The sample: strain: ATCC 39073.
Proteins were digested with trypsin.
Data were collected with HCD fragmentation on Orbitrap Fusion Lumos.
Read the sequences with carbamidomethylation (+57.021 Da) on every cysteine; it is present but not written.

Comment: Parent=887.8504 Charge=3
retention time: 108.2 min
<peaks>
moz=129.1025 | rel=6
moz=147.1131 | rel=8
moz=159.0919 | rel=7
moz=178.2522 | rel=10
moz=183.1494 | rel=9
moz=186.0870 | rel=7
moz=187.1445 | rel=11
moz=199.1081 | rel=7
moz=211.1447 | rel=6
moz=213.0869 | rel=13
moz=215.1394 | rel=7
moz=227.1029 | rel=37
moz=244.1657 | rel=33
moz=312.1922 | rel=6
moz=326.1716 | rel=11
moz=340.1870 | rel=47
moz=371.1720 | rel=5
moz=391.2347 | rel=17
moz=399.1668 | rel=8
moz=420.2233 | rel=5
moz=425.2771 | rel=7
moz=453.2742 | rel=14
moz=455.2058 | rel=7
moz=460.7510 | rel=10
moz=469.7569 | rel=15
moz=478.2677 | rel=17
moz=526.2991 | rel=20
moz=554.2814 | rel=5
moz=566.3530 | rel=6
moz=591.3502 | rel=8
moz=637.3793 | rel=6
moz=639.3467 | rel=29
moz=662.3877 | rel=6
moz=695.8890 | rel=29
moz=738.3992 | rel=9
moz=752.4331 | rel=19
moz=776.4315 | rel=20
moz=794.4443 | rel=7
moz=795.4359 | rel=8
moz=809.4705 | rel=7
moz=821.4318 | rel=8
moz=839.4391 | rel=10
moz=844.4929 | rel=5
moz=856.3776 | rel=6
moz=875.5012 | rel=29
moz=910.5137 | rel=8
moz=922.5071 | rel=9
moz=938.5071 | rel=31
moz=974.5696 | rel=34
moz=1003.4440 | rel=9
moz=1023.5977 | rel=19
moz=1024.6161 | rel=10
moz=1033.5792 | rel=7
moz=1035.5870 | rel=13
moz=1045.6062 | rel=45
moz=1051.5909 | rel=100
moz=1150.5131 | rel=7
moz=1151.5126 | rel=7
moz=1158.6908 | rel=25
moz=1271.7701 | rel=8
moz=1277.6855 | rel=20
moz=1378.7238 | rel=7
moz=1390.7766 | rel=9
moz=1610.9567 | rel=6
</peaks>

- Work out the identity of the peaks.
  129.1025 (y1-H2O); 147.1131 (y1); 183.1494 (internal-LP-CO); 186.0870 (internal-QG); 199.1081 (internal-PE-CO); 211.1447 (internal-LP); 227.1029 (internal-PE); 244.1657 (y2); 340.1870 (internal-LPE); 391.2347 (y3); 420.2233 (b8 2+); 453.2742 (internal-LPEL); 460.7510 (b9-H2O 2+); 469.7569 (b9 2+); 478.2677 (y4); 526.2991 (b10 2+); 566.3530 (internal-PELLL); 591.3502 (y5); 639.3467 (b12 2+); 662.3877 (y6); 695.8890 (b13 2+); 752.4331 (b14 2+); 776.4315 (y7); 821.4318 (b8-H2O); 839.4391 (b8); 844.4929 (b16 2+); 875.5012 (y8); 910.5137 (a9); 938.5071 (b9); 974.5696 (y9); 1023.5977 (a10); 1033.5792 (b10-H2O); 1045.6062 (y10); 1051.5909 (b10); 1158.6908 (y11); 1271.7701 (y12); 1277.6855 (b12); 1390.7766 (b13); 1610.9567 (y15)

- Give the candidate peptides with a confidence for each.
  EQGRPAVTVLPELLLAVVNALSFPK
Probability: 99%
Other candidates: -